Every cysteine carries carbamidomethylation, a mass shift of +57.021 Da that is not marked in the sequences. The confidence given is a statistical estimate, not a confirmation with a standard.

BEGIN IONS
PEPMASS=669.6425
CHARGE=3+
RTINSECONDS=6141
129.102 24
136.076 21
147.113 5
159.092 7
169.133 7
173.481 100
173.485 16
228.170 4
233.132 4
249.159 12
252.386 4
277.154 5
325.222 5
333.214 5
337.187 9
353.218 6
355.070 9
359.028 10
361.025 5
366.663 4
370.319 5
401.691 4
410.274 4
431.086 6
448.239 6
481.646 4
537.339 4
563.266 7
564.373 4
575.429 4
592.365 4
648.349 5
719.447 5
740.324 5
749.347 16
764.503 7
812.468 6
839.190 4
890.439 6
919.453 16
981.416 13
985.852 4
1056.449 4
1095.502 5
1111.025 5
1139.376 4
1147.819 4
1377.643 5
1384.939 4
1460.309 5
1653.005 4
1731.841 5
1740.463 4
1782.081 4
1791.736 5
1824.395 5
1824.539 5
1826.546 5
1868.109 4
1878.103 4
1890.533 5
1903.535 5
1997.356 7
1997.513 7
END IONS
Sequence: IYSFNEGNYGLWDDSVK
P(correct): 0.90
Next best: -
Modifications: none | Elemental formula: C92H127N21O30 | Intensity explained: 27% | Bonds covered: 7 of 16 | From protein: fructose-bisphosphatase (CHLRE_12g510650v5, A8IKQ0) | Position in protein: 288-304 | Measured neutral mass: 2005.906 Da | Residues whose order the peaks leave open: I1-Y2, S3-Y9, G10-L11, S15-V16
Peaks accounted for: y(1)-H2O+ (129.102); Y immonium (136.076); y(1)+ (147.113); W immonium (159.092); y(2)-H2O+ (228.170); a(2)+ (249.159); b(2)+ (277.154); y(3)+ (333.214); y(6)-NH3++ (366.663); y(4)+ (448.239); y(5)+ (563.266); y(13)-NH3++ (740.324); y(6)+ (749.347); y(8)+ (919.453)

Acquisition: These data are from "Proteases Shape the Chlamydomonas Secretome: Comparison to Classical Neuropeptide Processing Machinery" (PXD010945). Sample organism: Chlamydomonas reinhardtii. Sample conditions: material: soluble secretome of mating gametes; extract: SDS-PAGE gel slice, tryptic digest. Proteolysis was carried out with trypsin. Instrument = Orbitrap Fusion; fragmentation = HCD.